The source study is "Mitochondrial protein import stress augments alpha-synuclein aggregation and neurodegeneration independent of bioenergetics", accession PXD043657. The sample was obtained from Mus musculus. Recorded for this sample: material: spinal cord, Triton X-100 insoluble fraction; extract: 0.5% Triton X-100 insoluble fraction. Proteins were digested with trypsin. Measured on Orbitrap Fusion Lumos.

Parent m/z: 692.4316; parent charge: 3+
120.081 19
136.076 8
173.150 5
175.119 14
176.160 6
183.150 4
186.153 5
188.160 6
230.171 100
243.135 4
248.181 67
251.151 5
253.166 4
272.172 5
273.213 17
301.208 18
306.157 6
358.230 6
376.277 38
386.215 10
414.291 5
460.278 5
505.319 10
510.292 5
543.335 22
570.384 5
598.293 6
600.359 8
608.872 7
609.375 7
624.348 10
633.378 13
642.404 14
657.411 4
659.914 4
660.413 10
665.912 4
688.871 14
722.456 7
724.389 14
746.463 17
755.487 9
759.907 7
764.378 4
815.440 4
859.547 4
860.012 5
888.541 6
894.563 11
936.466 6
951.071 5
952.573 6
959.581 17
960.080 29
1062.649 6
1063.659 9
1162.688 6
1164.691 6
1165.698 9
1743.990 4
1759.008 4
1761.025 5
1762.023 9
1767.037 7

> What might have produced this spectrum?
(tmt)-ALEVIRPAHILQEK(tmt) - 0.99

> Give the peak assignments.
230.171,tag ion
253.166,y2^2+
273.213,a1
301.208,b1
306.157,int PAH
376.277,y1
414.291,b2
505.319,y2
543.335,b3
600.359,b9-NH3^2+
608.872,b9^2+
609.375,b9^2+ isotope
633.378,y3
642.404,b4
746.463,y4
755.487,b5
859.547,y5
894.563,b6-NH3
1062.649,b8-NH3
1164.691,y8
1165.698,y8 isotope

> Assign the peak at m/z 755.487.
mz=755.487; ion=b5; description=the first 5 residues (ALEVI), charge 1+